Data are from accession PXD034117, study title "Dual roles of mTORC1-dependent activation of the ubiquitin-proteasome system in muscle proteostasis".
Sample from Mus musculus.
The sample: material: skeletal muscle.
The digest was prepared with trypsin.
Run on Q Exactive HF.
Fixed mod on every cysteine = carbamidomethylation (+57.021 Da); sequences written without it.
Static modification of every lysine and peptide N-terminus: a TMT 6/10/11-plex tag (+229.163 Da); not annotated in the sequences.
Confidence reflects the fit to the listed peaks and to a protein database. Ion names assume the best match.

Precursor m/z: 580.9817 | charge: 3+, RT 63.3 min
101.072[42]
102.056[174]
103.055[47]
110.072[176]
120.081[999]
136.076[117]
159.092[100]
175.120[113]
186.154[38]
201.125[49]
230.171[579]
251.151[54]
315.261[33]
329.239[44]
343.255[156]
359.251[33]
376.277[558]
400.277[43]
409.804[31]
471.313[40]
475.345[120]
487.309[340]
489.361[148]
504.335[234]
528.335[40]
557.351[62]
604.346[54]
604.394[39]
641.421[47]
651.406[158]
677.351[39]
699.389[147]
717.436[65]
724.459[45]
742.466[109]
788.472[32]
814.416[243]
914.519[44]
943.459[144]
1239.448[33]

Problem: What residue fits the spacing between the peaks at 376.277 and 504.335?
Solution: The spacing of 128.058 matches glutamine (Q), whose residue mass is 128.059.

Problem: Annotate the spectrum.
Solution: 101.072 = immonium Q, 102.056 = immonium E, 120.081 = immonium F, 230.171 = intact tag, 315.261 = a1+, 343.255 = b1+, 359.251 = y1-NH3+, 376.277 = y1+, 400.277 = b2+, 487.309 = b3+, 504.335 = y2+, 651.406 = y3+, 699.389 = b5+, 814.416 = b6+, 943.459 = b7+

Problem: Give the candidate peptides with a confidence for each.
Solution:
  LGSPDDEFFQK (confidence 99%)